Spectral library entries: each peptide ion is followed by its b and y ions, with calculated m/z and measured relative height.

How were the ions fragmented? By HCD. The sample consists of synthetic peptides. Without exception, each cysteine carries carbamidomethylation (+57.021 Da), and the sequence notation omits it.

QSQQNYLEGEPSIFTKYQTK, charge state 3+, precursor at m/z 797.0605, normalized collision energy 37
147.113|57 y_1+
216.098|50 b_2+
248.160|62 y_2+
344.156|48 b_3+
376.219|27 y_3+
539.282|91 y_4+
586.258|27 b_5+
606.835|91 y_10++
667.377|64 y_5+
749.321|26 b_6+
768.425|100 y_6+
862.405|28 b_7+
915.493|99 y_7+
1115.609|33 y_9+
1212.662|88 y_10+

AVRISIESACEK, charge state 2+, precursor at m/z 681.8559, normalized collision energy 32
147.113|94 y_1+
171.113|17 b_2+
276.155|54 y_2+
327.214|30 b_3+
428.748|13 b_8++
436.186|67 y_3+
440.298|10 b_4+
507.223|17 y_4+
527.330|8 b_5+
594.255|45 y_5+
640.414|22 b_6+
723.298|22 y_6+
769.457|85 b_7+
836.382|12 y_7+
856.489|47 b_8+
923.414|30 y_8+
927.526|100 b_9+
1036.498|31 y_9+
1087.556|71 b_10+
1216.599|88 b_11+

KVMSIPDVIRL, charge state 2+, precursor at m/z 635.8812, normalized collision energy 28
132.102|1 y_1+
228.171|17 b_2+
288.203|2 y_2+
356.721|1 y_6++
359.211|12 b_3+
401.287|2 y_3+
446.243|5 b_4+
500.355|16 y_4+
522.299|1 y_9++
559.327|35 b_5+
570.334|5 b_10++
571.834|1 y_10++
615.382|2 y_5+
656.380|1 b_6+
712.435|100 y_6+
771.407|4 b_7+
825.519|9 y_7+
870.475|1 b_8+
912.551|25 y_8+
983.559|1 b_9+
1043.592|56 y_9+
1142.660|19 y_10+

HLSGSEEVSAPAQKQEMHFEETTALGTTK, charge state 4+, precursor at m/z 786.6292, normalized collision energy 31
147.113|15 y_1+
248.160|17 y_2+
251.150|65 b_2+
306.143|5 b_6++
338.182|8 b_3+
349.208|7 y_3+
370.664|12 b_7++
406.230|31 y_4+
420.198|6 b_8++
463.714|17 b_9++
482.236|10 b_5+
519.314|18 y_5+
583.278|7 b_12++
590.351|8 y_6+
611.278|39 b_6+
647.307|6 b_13++
667.833|9 y_12++
691.398|5 y_7+
716.353|52 y_19+++
733.353|10 y_13++
740.032|10 y_20+++
740.321|100 b_7+
792.446|21 y_8+
839.389|31 b_8+
839.905|14 b_16++
905.425|11 b_17++
921.489|20 y_9+
925.951|19 y_16++
932.436|5 b_26+++
965.122|9 y_27+++
989.981|13 y_17++
997.458|30 b_10+
1025.499|22 y_18++
1050.531|38 y_10+
1074.026|85 y_19++
1109.544|20 y_20++
1153.060|25 y_21++
1197.600|28 y_11+
1202.594|6 y_22++
1293.607|5 b_13+
1334.659|12 y_12+

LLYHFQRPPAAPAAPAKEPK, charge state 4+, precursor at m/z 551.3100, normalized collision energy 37
147.113|28 y_1+
187.108|3 y_3++
227.175|16 b_2+
244.166|75 y_2+
251.155|4 y_4++
335.200|47 y_6++
373.208|8 y_3+
432.240|3 b_11+++
454.764|3 y_9++
501.303|15 y_4+
527.298|11 b_4+
528.293|7 b_8++
572.340|26 y_5+
605.000|5 y_17+++
612.338|33 b_10++
622.854|3 y_13++
647.856|100 b_11++
669.393|63 y_6+
674.366|7 b_5+
696.383|12 b_12++
731.901|40 b_13++
740.430|10 y_7+
767.420|13 b_14++
802.425|4 b_6+
811.467|4 y_8+
838.468|9 y_16++
908.520|10 y_9+
958.526|7 b_7+
979.557|5 y_10+
1294.705|5 b_11+

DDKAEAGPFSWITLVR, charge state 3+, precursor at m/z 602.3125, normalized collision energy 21
274.187|8 y_2+
301.205|13 y_5++
387.271|17 y_3+
392.677|13 b_8++
394.245|12 y_6++
437.761|9 y_7++
488.319|100 y_4+
509.727|19 b_10++
559.821|16 y_9++
588.332|19 y_10++
601.403|78 y_5+
659.309|12 b_12++
687.294|19 b_7+
787.482|39 y_6+
874.515|22 y_7+
931.416|18 b_9+
1018.448|18 b_10+
1204.527|10 b_11+

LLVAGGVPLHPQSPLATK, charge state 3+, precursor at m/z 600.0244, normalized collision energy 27
147.113|2 y_1+
227.175|64 b_2+
248.160|4 y_2+
319.198|1 y_3+
326.244|18 b_3+
397.281|5 b_4+
421.243|1 y_8++
454.302|1 b_5+
489.772|4 y_9++
511.324|1 b_6+
529.334|2 y_5+
594.840|40 y_11++
610.392|1 b_7+
616.366|1 y_6+
644.375|4 y_12++
672.885|11 y_13++
701.396|80 y_14++
736.915|100 y_15++
744.425|1 y_7+
786.449|69 y_16++
841.478|17 y_8+
842.991|3 y_17++
978.537|3 y_9+
1091.621|1 y_10+
1188.674|10 y_11+

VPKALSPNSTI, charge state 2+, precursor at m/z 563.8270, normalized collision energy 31
132.102|46 y_1+
197.128|20 b_2+
233.150|100 y_2+
320.182|8 y_3+
325.223|15 b_3+
347.218|8 b_7++
396.261|27 b_4+
404.240|14 b_8++
447.756|27 b_9++
498.280|4 b_10++
509.345|61 b_5+
514.293|25 y_10++
531.277|49 y_5+
596.377|75 b_6+
618.309|32 y_6+
731.393|5 y_7+
807.472|45 b_8+
894.504|47 b_9+
930.525|20 y_9+
995.552|17 b_10+
1027.578|24 y_10+

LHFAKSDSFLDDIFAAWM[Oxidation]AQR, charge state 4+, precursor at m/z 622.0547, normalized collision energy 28
175.119|15 y_1+
251.150|10 b_2+
354.168|29 y_5++
374.215|25 y_3+
389.687|11 y_6++
521.250|36 y_4+
631.314|11 b_11++
688.828|100 b_12++
707.329|56 y_5+
745.370|76 b_13++
778.366|38 y_6+
818.904|23 b_14++
849.404|26 y_7+
854.422|18 b_15++
889.941|12 b_16++

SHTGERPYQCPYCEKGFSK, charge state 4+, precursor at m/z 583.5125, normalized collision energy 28
147.113|7 y_1+
225.098|54 b_2+
234.145|4 y_2+
283.668|2 y_5++
326.146|8 b_3+
334.659|3 b_6++
406.177|4 b_10+++
438.235|8 y_4+
464.717|1 b_8++
528.747|6 b_9++
558.263|10 y_9++
566.330|4 y_5+
608.762|21 b_10++
638.278|4 y_10++
657.288|2 b_11++
668.311|1 b_6+
669.301|28 y_16+++
695.372|7 y_6+
699.968|3 b_17+++
702.308|1 y_11++
702.984|100 y_17+++
728.979|6 b_18+++
738.820|5 b_12++
765.364|2 b_7+
783.839|1 y_12++
818.835|1 b_13++
832.366|7 y_13++
855.403|14 y_7+
883.357|3 b_14++
1018.466|3 y_8+
1115.519|8 y_9+
1275.550|1 y_10+

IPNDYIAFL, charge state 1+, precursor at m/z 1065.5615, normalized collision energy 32
211.144|7 b_2+
279.170|4 y_2+
325.187|5 b_3+
350.207|1 y_3+
440.214|38 b_4+
463.292|1 y_4+
603.277|100 b_5+
716.361|22 b_6+
787.398|14 b_7+
934.467|4 b_8+
952.477|4 y_8+

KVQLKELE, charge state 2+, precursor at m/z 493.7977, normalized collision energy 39
148.060|100 y_1+
228.171|14 b_2+
261.145|35 y_2+
356.229|18 b_3+
363.729|11 b_6++
390.187|4 y_3+
420.271|9 b_7++
469.313|27 b_4+
518.282|46 y_4+
597.408|12 b_5+
631.366|18 y_5+
726.451|14 b_6+
759.425|14 y_6+
839.535|2 b_7+
858.493|8 y_7+

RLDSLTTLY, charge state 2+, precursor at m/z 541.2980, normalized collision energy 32
182.081|53 y_1+
270.192|1 b_2+
293.171|2 b_5++
295.165|16 y_2+
343.695|1 b_6++
385.219|33 b_3+
396.213|1 y_3+
472.251|20 b_4+
585.336|27 b_5+
686.383|20 b_6+
787.431|100 b_7+
900.515|45 b_8+

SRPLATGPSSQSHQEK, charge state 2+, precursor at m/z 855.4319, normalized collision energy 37
244.140|56 b_2+
404.214|30 y_3+
525.314|33 b_5+
653.829|48 b_13++
717.858|75 b_14++
1082.559|46 b_11+
1169.591|100 b_12+
1306.650|78 b_13+